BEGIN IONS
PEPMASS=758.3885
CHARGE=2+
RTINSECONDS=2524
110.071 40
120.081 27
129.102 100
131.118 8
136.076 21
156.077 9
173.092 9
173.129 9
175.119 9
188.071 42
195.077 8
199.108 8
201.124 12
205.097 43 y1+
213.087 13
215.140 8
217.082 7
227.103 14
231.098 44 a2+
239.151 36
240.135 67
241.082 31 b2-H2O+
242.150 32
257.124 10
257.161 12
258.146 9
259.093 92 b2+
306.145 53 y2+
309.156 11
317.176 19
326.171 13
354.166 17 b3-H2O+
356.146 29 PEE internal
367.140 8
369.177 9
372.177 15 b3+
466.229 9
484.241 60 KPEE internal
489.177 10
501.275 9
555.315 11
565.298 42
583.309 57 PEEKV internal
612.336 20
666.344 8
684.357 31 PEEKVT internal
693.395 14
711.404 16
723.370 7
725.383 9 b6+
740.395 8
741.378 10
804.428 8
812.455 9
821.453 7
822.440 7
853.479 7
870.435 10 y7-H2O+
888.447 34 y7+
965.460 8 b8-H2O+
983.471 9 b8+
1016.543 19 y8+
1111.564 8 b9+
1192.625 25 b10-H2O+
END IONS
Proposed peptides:
* EEIQKPEEKVTW: almost certain
Modified residues: none | Chemical formula: C68H106N16O23 | Bonds covered: 9 of 11 | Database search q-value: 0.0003 | Protein's organism: Homo sapiens | Neutral mass: 1514.762 Da

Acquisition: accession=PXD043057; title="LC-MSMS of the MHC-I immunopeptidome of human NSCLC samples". organism=Homo sapiens. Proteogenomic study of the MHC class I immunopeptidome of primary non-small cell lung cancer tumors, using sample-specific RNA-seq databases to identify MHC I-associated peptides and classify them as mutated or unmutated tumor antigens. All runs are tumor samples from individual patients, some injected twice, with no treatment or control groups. The sample: material: lung tumor tissue; clinical group: non-small cell lung carcinoma; extract: MHC class I immunoprecipitation (W6/32), eluted peptides. Enzyme: none (no digestion step). The instrument used was orbitrap.